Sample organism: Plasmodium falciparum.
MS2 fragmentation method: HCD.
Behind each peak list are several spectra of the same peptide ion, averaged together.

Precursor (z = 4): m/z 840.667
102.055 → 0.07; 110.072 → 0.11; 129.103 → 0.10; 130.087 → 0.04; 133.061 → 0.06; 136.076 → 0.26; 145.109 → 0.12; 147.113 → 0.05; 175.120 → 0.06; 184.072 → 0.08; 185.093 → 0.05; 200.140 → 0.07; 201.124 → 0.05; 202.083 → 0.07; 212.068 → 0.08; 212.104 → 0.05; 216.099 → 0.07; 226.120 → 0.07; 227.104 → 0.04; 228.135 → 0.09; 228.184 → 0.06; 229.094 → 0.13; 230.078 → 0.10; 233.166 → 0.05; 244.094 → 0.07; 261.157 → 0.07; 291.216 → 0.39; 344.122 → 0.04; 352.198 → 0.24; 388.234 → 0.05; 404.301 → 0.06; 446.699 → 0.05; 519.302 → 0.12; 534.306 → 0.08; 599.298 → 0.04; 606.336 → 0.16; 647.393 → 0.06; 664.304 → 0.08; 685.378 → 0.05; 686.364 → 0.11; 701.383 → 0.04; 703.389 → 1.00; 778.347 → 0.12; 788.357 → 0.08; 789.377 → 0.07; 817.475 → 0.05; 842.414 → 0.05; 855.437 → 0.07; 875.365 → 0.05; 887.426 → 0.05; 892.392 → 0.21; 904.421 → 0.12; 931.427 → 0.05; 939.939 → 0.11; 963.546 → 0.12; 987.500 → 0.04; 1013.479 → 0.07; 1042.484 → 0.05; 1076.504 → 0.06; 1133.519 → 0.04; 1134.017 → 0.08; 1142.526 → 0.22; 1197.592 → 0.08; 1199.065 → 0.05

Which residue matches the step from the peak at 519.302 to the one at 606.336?
Gap of 87.034 observed, consistent with residue mass 87.032 for serine (S).

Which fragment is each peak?
291.216	y1 +K[+144.1021]
519.302	y3 +NN
606.336	y4 +S
703.389	y5 +P
352.198	y5^2
963.546	y7 +FI
664.304	b6
778.347	b7 +N
892.392	b8 +N
789.377	b13^2
904.421	b15^2 +TE
939.939	b16^2 +A
1013.479	b17^2 +F
1142.526	b20^2 +GSN
1199.065	b21^2 +I
388.234	y2-NH3
685.378	y5-H2O
686.364	y5-NH3
875.365	b8-NH3
931.427	b16-NH3^2
1133.519	b20-H2O^2
1134.017	b20-NH3^2
184.072	internal SN-H2O
185.093	internal PS
200.140	internal NI-CO
202.083	internal SN
212.104	internal NP
228.135	internal NI
229.094	internal NN
230.078	internal DN
233.166	internal IF-CO
261.157	internal IF
102.055	imm E
145.109	whole tag

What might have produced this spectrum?
[+144.1021]-GSSSSNNNPSDNK[+144.1021]TEAFGSNIFIPSNNK[+144.1021]
Match probability: 99%